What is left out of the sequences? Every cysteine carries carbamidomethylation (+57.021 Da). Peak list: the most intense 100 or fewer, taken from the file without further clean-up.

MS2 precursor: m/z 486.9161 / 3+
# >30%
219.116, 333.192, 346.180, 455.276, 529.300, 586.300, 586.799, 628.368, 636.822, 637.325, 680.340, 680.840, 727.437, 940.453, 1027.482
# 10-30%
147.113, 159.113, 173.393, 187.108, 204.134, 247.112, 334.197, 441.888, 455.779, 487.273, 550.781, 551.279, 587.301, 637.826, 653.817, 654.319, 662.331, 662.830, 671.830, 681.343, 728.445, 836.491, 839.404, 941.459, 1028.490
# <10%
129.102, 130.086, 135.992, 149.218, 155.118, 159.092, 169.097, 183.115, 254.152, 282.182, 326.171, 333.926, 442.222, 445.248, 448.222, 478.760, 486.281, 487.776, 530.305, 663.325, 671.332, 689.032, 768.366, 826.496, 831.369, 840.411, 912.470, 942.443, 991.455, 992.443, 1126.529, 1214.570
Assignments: y1 147.113 | y2 333.192 | y3 448.222 | y7 831.369 | y9++ 550.781 | y10++ 586.300 | y11++ 636.822 | y12++ 680.340 | b2 187.108 | y1-H2O 129.102 | y1-NH3 130.086 | y12-H2O++ 671.332 | y12-NH3++ 671.830 | b2-H2O 169.097 | a2 159.113 | immonium W 159.092 | y2 13C 334.197 | y9++ 13C 551.279 | y10++ 13C 586.799 | y10++ 13C2 587.301 | y11++ 13C 637.325 | y11++ 13C2 637.826 | y12++ 13C 680.840 | y12++ 13C2 681.343
Rank 1: VSTAIRPNGDDWK
Certainty: 99%
Also possible: none close
Calculated monoisotopic mass: 1457.7263 Da
Precursor mass error: +0.1 ppm
Share of listed intensity explained: 44%
Source protein: Protein YceI (yceI, A0A0D8FS63)
Protein's organism: Ferrimicrobium acidiphilum
Neutral mass: 1457.726 Da
Termini: one end was not made by the enzyme

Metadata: The sample was sourced from Ferrimicrobium acidiphilum DSM 19497. The sample: run type: fraction series; strain: DSM 19497; material: cells; fraction: basic reverse phase fraction 07. Enzyme: trypsin. Recorded with HCD fragmentation (instrument: Orbitrap Fusion).